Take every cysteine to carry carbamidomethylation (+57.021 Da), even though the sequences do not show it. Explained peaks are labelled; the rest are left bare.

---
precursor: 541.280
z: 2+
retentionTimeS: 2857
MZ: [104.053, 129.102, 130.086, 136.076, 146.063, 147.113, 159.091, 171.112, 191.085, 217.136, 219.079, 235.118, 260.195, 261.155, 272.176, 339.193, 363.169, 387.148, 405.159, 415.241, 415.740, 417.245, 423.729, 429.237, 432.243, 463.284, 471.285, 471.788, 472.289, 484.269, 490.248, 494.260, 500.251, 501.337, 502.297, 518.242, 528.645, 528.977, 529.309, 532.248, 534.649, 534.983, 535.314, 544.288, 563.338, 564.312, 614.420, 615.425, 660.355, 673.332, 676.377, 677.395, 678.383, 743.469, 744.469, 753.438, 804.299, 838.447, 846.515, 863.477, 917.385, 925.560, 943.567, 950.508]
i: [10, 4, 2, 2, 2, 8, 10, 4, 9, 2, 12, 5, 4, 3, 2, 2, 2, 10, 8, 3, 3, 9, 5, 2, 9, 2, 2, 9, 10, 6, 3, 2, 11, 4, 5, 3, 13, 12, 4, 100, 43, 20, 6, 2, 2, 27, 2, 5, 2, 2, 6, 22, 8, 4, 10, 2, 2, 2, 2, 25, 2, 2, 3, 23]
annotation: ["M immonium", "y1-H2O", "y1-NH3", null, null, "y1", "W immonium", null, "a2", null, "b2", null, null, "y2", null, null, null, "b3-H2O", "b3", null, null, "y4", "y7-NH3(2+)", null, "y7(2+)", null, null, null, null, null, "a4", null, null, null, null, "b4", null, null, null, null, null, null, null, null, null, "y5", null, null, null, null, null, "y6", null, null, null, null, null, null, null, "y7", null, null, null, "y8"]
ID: MSWLFGVNK (0.99)
Modified residues: none; Elemental formula: C51H76N12O12S; Monoisotopic mass: 1080.5426 Da; Bonds covered: 7 of 8; Observed mass: 1080.545 Da

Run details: Experimental condition: run type: standard. These are HCD spectra. The sample consists of synthetic peptides.